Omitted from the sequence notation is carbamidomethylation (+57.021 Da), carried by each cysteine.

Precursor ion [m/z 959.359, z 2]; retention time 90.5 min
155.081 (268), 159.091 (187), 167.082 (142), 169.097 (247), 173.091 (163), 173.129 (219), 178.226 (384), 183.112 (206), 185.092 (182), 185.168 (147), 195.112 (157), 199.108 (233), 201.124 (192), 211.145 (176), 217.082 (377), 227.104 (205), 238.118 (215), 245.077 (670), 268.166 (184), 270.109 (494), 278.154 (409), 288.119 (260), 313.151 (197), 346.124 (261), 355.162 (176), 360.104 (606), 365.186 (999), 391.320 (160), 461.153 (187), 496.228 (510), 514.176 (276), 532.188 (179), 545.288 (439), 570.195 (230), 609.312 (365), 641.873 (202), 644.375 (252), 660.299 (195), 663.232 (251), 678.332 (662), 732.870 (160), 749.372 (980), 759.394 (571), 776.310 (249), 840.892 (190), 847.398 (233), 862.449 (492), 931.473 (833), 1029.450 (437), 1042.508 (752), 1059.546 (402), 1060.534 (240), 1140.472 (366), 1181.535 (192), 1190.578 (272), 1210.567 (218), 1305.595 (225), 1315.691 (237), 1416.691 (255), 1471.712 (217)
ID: ATDEDMQS[+79.9663]LAS[+79.9663]LMSMK
Confidence: 0.99
Runners-up: none
Matched intensity: 42%; Cleavages seen: 9 of 15; Neutral mass: 1916.703 Da
Labelled peaks: b(2)-H2O at 155.081, b(2) at 173.091, b(3)-H2O at 270.109, y(2) at 278.154, b(3) at 288.119, int(TDE) at 346.124, int(DED) at 360.104, y(3) at 365.186, int(TDED) at 461.153, y(4) at 496.228, b(5)-H2O at 514.176, b(5) at 532.188, y(5) at 609.312, b(6) at 663.232, y(6)-H3PO4 at 678.332, y(7)-H3PO4 at 749.372, y(6) at 776.310, y(8)-H3PO4 at 862.449, y(9)-H3PO4 at 1029.450

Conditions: Organism of origin: Mus musculus. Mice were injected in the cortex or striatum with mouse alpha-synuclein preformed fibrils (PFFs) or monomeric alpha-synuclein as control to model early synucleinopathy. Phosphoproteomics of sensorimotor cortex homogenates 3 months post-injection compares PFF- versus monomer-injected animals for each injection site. Experimental condition: strain: C57; material: sensorimotor cortex homogenate; treatment: monomeric alpha-synuclein (control); time: 3 months post-injection; extract: phosphopeptide enrichment (PolyMAC). Cleavage enzyme: trypsin. Mass spectrometer: Orbitrap Fusion Lumos. Fragmentation method: HCD.